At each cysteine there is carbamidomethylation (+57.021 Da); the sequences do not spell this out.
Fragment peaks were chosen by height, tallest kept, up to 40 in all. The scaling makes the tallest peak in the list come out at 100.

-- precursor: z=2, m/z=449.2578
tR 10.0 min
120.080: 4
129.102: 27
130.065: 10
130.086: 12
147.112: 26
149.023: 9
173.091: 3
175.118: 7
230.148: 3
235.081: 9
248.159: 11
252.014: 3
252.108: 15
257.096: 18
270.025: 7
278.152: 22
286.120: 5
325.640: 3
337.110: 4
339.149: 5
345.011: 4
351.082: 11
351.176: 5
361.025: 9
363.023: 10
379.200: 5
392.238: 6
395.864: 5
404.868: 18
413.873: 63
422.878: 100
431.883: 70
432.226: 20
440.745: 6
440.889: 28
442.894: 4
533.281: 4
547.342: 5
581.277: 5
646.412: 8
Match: NHVSLVTK
Chance of being right: 0.99
Modifications: none; Error: -7.7 ppm; Matched intensity: 23%; Protein: Kelch-like protein 40 (Klhl40, Q9D783); Position in protein: 350-357; Order taken from the database: S4-V6
Annotated peaks: 147.112 y1 | 248.159 y2 | 547.342 y5 | 646.412 y6 | 392.238 y7^2 | 252.108 b2 | 351.176 b3 | 129.102 y1-H2O | 130.086 y1-NH3 | 230.148 y2-H2O | 235.081 b2-NH3 | 533.281 b5-H2O | 440.745 precursor-NH3^2

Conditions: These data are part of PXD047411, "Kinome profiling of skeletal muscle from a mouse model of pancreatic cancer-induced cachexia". Taxonomy: Mus musculus. Sample details: strain: C57BL/6J; material: quadriceps muscle; extract: multiplexed kinase inhibitor bead enrichment. The sample was digested using trypsin. The spectra come from Q Exactive HF, and fragmentation was by HCD.